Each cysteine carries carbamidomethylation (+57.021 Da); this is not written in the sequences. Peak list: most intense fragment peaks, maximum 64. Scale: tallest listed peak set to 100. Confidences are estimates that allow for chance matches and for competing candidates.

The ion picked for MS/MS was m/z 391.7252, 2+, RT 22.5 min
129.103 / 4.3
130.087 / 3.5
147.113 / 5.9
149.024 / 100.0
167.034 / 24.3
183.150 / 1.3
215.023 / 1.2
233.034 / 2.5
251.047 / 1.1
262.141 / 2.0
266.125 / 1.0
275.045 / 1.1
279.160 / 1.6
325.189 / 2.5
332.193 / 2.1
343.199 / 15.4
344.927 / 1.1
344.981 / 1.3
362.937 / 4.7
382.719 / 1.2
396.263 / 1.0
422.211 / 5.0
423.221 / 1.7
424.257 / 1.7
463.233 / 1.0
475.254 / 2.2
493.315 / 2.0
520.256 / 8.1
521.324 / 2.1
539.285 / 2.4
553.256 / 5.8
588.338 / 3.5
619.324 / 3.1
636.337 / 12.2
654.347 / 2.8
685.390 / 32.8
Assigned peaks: y1-18 (129.103); y1-17 (130.087); y1 (147.113); y2 (262.141); internal-PLN (325.189); y6(2+) (343.199); parent-18(2+) (382.719); internal-PLNV (424.257); y4 (475.254); internal-PLNVD (539.285); y5 (588.338); b6 (636.337); y6 (685.390)
Assignment: PPLNVDK
Assignment confidence: secure
Other candidates: none close
Chemical formula: C35H59N9O11; Monoisotopic mass: 781.4334 Da; Precursor mass error: +3.1 ppm; Intensity explained: 34%; Bond coverage: 5 of 6; From protein: Ras-related protein M-Ras (MRAS, O14807); Position in protein: 160-166; Residues whose order the peaks leave open: N4-V5

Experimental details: organism=Homo sapiens. Which fragmentation method? HCD.